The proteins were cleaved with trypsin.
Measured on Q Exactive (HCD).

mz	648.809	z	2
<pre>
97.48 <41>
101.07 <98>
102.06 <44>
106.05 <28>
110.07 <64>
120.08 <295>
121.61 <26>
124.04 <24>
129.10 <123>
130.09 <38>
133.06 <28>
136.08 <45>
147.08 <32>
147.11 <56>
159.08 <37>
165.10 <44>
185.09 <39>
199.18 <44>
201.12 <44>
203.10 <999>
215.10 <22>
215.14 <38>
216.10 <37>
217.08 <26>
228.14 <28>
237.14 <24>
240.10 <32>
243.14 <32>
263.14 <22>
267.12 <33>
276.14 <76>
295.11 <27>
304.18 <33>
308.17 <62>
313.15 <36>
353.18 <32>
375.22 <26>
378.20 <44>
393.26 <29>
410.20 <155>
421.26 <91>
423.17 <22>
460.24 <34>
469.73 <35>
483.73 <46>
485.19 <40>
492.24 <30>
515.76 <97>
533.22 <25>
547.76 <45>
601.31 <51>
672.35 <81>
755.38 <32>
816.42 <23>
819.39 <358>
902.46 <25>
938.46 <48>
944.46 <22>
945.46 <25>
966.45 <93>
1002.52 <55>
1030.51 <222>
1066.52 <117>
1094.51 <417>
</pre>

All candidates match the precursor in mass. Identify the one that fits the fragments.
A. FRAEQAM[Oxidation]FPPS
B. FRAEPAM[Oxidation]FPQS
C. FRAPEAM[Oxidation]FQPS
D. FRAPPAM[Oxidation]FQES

C (FRAPEAM[Oxidation]FQPS).

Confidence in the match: 99%
Explained peaks:
101.07	immonium Q
102.06	immonium E
106.05	y1
120.08	immonium F
185.09	y2-H2O
203.10	y2
267.12	internal M[Oxidation]F-CO
276.14	internal FQ
295.11	internal M[Oxidation]F
304.18	b2
313.15	y3-H2O
375.22	b3
410.20	b7(2+)
423.17	internal M[Oxidation]FQ
483.73	b8(2+)
547.76	b9(2+)
601.31	b5
672.35	b6
755.38	b7-CH4SO
819.39	b7
902.46	b8-CH4SO
938.46	a8
966.45	b8
1030.51	b9-CH4SO
1066.52	a9
1094.51	b9